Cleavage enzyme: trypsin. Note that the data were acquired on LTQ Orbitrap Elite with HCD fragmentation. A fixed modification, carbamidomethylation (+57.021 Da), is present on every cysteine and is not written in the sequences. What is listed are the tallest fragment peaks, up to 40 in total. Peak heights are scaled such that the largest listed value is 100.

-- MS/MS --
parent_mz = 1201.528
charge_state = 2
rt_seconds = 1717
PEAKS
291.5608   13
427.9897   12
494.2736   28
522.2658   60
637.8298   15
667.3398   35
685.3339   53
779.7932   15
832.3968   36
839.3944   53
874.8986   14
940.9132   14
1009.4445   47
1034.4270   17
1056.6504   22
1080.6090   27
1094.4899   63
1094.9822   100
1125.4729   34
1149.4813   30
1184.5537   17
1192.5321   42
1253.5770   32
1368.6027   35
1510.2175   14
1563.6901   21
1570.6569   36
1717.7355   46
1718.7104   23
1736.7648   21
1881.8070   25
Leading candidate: VDGLHYFSDDKGNDGDQ[Deamidated]TYVR - 90%
Elemental formula: C103H148N28O39 | Monoisotopic mass: 2401.0458 Da | Share of listed intensity explained: 79% | Backbone bonds with an ion: 10 of 20 | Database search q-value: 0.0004 | Observed mass: 2401.041 Da | Order taken from the database: V1-D2, G3-L4, S8-D9, G12-D14, G15-D16, Q17-R21
Identified fragments: 667.3398 (y5); 839.3944 (y7 +GD); 1125.4729 (y10 +GND); 1253.5770 (y11 +K); 1368.6027 (y12 +D); 1570.6569 (y14 +SD); 1717.7355 (y15 +F); 940.9132 (y16²⁺ +Y); 1009.4445 (y17²⁺ +H); 1094.4899 (y19²⁺ +GL); 522.2658 (b5); 685.3339 (b6 +Y); 832.3968 (b7 +F); 1149.4813 (b10 +SDD); 1563.6901 (b14); 1718.7104 (b16-NH3); 494.2736 (a5); 1192.5321 (precursor-H2O²⁺); 1094.9822 (y19²⁺+i)